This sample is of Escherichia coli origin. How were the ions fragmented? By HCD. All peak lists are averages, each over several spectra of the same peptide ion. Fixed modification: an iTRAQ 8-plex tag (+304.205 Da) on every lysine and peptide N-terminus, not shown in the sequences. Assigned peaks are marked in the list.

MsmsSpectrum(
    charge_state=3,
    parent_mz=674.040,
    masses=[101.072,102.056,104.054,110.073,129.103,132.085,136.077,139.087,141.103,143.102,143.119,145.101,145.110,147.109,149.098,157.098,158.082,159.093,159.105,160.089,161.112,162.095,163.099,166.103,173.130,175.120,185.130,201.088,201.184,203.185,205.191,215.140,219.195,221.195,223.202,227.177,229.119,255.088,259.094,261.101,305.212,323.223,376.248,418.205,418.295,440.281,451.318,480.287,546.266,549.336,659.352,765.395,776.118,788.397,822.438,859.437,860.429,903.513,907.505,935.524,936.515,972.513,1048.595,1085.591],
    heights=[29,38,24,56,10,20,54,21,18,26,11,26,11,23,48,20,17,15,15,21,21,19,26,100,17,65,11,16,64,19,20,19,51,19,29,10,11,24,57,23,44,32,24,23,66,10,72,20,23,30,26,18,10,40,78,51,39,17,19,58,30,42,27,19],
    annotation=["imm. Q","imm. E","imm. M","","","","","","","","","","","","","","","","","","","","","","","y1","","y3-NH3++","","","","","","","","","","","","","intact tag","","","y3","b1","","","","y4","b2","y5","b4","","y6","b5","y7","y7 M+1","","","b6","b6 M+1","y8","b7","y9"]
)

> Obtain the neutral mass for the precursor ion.
2019.098 Da, found by subtracting 1.00728 from the m/z and multiplying the difference by 3.

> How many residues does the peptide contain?
15 residues long.

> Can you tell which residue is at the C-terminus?
Arginine (R)

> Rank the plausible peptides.
#1 LMTDGILLAEIQQDR [confident, 99%]

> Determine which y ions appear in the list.
y1, y3, y4, y5, y6, y7, y8 and y9.

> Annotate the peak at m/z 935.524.
Assignment for m/z 935.524: b6, i.e. the first 6 residues (LMTDGI), charge 1+.